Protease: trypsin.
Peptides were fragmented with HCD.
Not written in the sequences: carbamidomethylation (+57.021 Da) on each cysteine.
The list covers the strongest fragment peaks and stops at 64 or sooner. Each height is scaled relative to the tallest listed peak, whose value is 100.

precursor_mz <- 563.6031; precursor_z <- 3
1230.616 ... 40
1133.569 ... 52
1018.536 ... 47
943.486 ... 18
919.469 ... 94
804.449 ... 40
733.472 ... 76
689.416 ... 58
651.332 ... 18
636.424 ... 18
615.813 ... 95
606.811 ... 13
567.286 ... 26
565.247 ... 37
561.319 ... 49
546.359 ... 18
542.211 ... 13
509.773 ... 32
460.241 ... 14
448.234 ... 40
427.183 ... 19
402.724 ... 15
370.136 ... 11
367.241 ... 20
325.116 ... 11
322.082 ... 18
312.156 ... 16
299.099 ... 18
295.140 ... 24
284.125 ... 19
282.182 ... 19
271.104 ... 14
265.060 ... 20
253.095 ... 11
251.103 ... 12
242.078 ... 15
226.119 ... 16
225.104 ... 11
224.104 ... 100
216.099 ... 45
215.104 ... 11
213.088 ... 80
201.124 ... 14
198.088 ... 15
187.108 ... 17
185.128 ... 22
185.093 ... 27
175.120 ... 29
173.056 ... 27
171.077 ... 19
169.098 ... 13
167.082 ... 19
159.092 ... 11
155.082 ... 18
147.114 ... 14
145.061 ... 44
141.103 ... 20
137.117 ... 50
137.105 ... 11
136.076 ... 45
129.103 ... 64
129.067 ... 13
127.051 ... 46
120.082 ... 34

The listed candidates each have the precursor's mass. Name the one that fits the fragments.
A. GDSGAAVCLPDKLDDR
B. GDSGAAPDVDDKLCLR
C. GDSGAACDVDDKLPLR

Choice B, GDSGAAPDVDDKLCLR. Ion matches (b and y): 5 for A, 16 for B and 5 for C.

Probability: 99%
What each peak is: internal GA (129.067) | internal AP-CO (141.103) | a2 (145.061) | internal AP (169.098) | b2 (173.056) | y1 (175.120) | internal PD-CO (185.093) | internal DV-CO (187.108) | internal SGA-H2O (198.088) | internal PD (213.088) | internal DV (215.104) | internal SGA (216.099) | b3-H2O (242.078) | internal APD (284.125) | b4-H2O (299.099) | internal PDV (312.156) | b5-H2O (370.136) | y6^2 (402.724) | internal PDVD (427.183) | y3 (448.234) | y7^2 (460.241) | y8^2 (509.773) | internal PDVDD (542.211) | y4 (561.319) | y9^2 (567.286) | y10-H2O^2 (606.811) | y10^2 (615.813) | y11^2 (651.332) | y5 (689.416) | y6 (804.449) | y7 (919.469) | y8 (1018.536) | y9 (1133.569) | y10 (1230.616)